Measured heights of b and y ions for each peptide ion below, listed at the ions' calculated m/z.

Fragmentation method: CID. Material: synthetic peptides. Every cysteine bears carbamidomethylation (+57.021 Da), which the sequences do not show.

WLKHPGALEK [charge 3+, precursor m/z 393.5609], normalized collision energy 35
147.113 ... 6% = y(1)
283.166 ... 3% = b(4) 2+
300.171 ... 4% = b(2)
307.679 ... 100% = y(6) 2+
360.203 ... 1% = b(6) 2+
376.208 ... 8% = y(7) 2+
428.266 ... 2% = b(3)
440.256 ... 8% = y(8) 2+
452.264 ... 3% = b(8) 2+
460.277 ... 3% = y(4)
496.798 ... 11% = y(9) 2+
516.785 ... 8% = b(9) 2+
517.298 ... 15% = y(5)
565.325 ... 8% = b(4)
614.351 ... 10% = y(6)
751.410 ... 4% = y(7)

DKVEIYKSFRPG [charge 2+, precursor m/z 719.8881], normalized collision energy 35
244.129 ... 6% = b(2)
329.193 ... 6% = y(3)
343.198 ... 12% = b(3)
346.198 ... 1% = y(6) 2+
374.697 ... 1% = b(6) 2+
427.730 ... 2% = y(7) 2+
438.745 ... 2% = b(7) 2+
472.240 ... 12% = b(4)
476.262 ... 14% = y(4)
482.261 ... 2% = b(8) 2+
484.272 ... 5% = y(8) 2+
548.793 ... 15% = y(9) 2+
555.795 ... 4% = b(9) 2+
563.294 ... 70% = y(5)
585.324 ... 21% = b(5)
598.327 ... 34% = y(10) 2+
633.846 ... 100% = b(10) 2+
662.375 ... 70% = y(11) 2+
682.372 ... 33% = b(11) 2+
691.389 ... 67% = y(6)
748.388 ... 20% = b(6)
854.452 ... 95% = y(7)
876.483 ... 20% = b(7)
963.515 ... 4% = b(8)
967.536 ... 48% = y(8)
1096.579 ... 49% = y(9)
1110.583 ... 5% = b(9)
1195.647 ... 19% = y(10)
1266.684 ... 6% = b(10)

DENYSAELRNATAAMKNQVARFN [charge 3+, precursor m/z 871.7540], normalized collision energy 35
359.120 ... 10% = b(3)
436.230 ... 10% = y(3)
488.770 ... 9% = y(8) 2+
507.267 ... 18% = y(4)
522.183 ... 12% = b(4)
539.744 ... 1% = b(9) 2+
554.290 ... 6% = y(9) 2+
589.809 ... 15% = y(10) 2+
596.765 ... 3% = b(10) 2+
606.336 ... 21% = y(5)
609.215 ... 5% = b(5)
625.327 ... 5% = y(11) 2+
632.284 ... 8% = b(11) 2+
675.851 ... 6% = y(12) 2+
680.252 ... 4% = b(6)
682.807 ... 5% = b(12) 2+
711.370 ... 4% = y(13) 2+
718.326 ... 18% = b(13) 2+
734.394 ... 31% = y(6)
753.845 ... 23% = b(14) 2+
768.391 ... 4% = y(14) 2+
809.295 ... 5% = b(7)
819.365 ... 27% = b(15) 2+
846.442 ... 9% = y(15) 2+
848.437 ... 100% = y(7)
883.412 ... 4% = b(16) 2+
902.984 ... 13% = y(16) 2+
922.379 ... 3% = b(8)
940.434 ... 27% = b(17) 2+
967.505 ... 14% = y(17) 2+
976.532 ... 35% = y(8)
1003.023 ... 24% = y(18) 2+
1004.463 ... 14% = b(18) 2+
1046.539 ... 56% = y(19) 2+
1053.997 ... 12% = b(19) 2+
1078.480 ... 9% = b(9)
1089.516 ... 6% = b(20) 2+
1107.573 ... 21% = y(9)
1128.071 ... 24% = y(20) 2+
1167.566 ... 13% = b(21) 2+
1178.610 ... 13% = y(10)
1185.093 ... 19% = y(21) 2+
1192.523 ... 6% = b(10)
1241.101 ... 3% = b(22) 2+
1249.647 ... 6% = y(11)
1263.560 ... 12% = b(11)
1350.695 ... 3% = y(12)
1364.608 ... 9% = b(12)
1435.645 ... 17% = b(13)
1506.682 ... 22% = b(14)
1637.722 ... 23% = b(15)
1765.817 ... 3% = b(16)

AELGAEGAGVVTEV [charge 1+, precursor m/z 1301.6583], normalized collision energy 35
571.272 ... 2% = b(6)
603.335 ... 1% = y(6)
674.372 ... 2% = y(7)
699.331 ... 15% = b(8)
731.393 ... 17% = y(8)
756.352 ... 9% = b(9)
855.421 ... 61% = b(10)
860.436 ... 9% = y(9)
931.473 ... 4% = y(10)
954.489 ... 79% = b(11)
988.495 ... 4% = y(11)
1055.537 ... 30% = b(12)
1101.579 ... 12% = y(12)
1184.579 ... 100% = b(13)
1230.621 ... 1% = y(13)

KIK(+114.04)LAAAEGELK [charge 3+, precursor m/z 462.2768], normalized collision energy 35
147.113 ... 4% = y(1)
242.186 ... 15% = b(2)
260.197 ... 17% = y(2)
288.155 ... 3% = y(5) 2+
299.208 ... 8% = b(4) 2+
323.674 ... 41% = y(6) 2+
334.726 ... 61% = b(5) 2+
359.193 ... 38% = y(7) 2+
370.245 ... 68% = b(6) 2+
389.239 ... 4% = y(3)
394.711 ... 24% = y(8) 2+
405.763 ... 100% = b(7) 2+
446.261 ... 84% = y(4)
451.253 ... 6% = y(9) 2+
470.285 ... 24% = b(8) 2+
484.324 ... 10% = b(3)
498.795 ... 13% = b(9) 2+
563.317 ... 25% = b(10) 2+
572.322 ... 4% = y(10) 2+
575.304 ... 95% = y(5)
597.408 ... 25% = b(4)
619.859 ... 11% = b(11) 2+
628.864 ... 11% = y(11) 2+
646.341 ... 88% = y(6)
668.445 ... 47% = b(5)
717.378 ... 63% = y(7)
739.482 ... 30% = b(6)
788.415 ... 10% = y(8)
810.520 ... 7% = b(7)